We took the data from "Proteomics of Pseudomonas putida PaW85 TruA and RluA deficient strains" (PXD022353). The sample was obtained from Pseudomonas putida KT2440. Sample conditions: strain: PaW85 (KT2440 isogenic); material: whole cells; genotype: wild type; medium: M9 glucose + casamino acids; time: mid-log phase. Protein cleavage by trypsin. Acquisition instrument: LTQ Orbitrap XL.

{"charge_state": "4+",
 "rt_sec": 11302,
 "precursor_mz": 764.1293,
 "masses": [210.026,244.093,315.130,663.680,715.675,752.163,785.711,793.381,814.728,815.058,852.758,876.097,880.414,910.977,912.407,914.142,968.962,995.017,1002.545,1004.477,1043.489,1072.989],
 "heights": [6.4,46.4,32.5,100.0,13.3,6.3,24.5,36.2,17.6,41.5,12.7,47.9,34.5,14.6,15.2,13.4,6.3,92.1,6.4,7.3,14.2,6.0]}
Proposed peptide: GADALAISPIHALSAIDQEHYSPYSPSSR
Match confidence: probable, 90%
Next best: nothing close
Modifications: none; Formula: C134H205N37O45; Calculated mass: 3052.4890 Da; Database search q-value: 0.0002; Protein: 4-alpha-glucanotransferase (malQ, Q88FN7); Protein's organism: Pseudomonas putida; Measured neutral mass: 3052.488 Da; Residues whose order the peaks leave open: G1-D3, A6-I7, P9-I10, S14-H20, P23-R29
Fragment assignments:
y7: 793.381
y8: 880.414
y9: 1043.489
y16^2: 912.407
y17^2: 968.962
y18^2: 1004.477
y19^2: 1072.989
y19^3: 715.675
y21^3: 785.711
y22^3: 814.728
y24^3: 876.097
b3: 244.093
b4: 315.130
y22^3+i: 815.058